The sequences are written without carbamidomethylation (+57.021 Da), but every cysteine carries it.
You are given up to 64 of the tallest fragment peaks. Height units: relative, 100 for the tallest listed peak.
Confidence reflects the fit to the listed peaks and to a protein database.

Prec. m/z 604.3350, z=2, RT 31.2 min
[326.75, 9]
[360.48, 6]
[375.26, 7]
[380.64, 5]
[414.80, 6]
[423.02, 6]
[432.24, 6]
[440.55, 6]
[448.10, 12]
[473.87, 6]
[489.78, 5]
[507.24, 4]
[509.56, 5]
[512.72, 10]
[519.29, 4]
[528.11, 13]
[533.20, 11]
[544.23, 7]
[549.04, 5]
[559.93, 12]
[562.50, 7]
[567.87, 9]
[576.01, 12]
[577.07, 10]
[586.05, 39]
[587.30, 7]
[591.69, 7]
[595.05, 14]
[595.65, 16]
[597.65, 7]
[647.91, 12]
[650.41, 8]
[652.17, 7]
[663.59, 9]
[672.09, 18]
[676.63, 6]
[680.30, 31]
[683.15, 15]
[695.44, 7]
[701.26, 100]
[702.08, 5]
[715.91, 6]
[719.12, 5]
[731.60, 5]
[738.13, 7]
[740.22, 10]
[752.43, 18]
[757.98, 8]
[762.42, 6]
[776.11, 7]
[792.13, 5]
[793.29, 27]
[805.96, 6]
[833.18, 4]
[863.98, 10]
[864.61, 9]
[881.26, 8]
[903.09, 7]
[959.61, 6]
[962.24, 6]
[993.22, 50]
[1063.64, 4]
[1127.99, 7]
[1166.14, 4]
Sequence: ITEALFTGEVK [firm, 99%]
Calculated mass: 1206.6496 Da; Precursor error: +4.8 ppm; Share of listed intensity explained: 24%; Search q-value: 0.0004; Protein match: Tyrosine--tRNA ligase (tyrS, A0A2T5IPC6); Location: 318-328; Protein's organism: Trichococcus patagoniensis; Measured neutral mass: 1206.655 Da; Residues whose order the peaks leave open: I1-T2, V10-K11
Assigned peaks: 375.26 = y3, 432.24 = y4, 528.11 = b5, 533.20 = y5, 595.05 = p-H2O 2+, 680.30 = y6, 793.29 = y7, 864.61 = y8, 962.24 = b9, 993.22 = y9

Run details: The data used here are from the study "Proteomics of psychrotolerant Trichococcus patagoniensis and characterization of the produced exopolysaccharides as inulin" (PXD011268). Organism: Trichococcus patagoniensis. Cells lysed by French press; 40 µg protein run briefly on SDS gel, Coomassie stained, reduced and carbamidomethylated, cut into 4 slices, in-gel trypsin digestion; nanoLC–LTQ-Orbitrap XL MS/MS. The sample: strain: DSM 18806T; material: cells; treatment: growth at 30 °C; extract: French press lysate, in-gel tryptic digest; fraction: gel slice b. Digestion enzyme: trypsin. Fragmentation technique: CID. Fragment masses are of low resolution, good to about 0.5 m/z.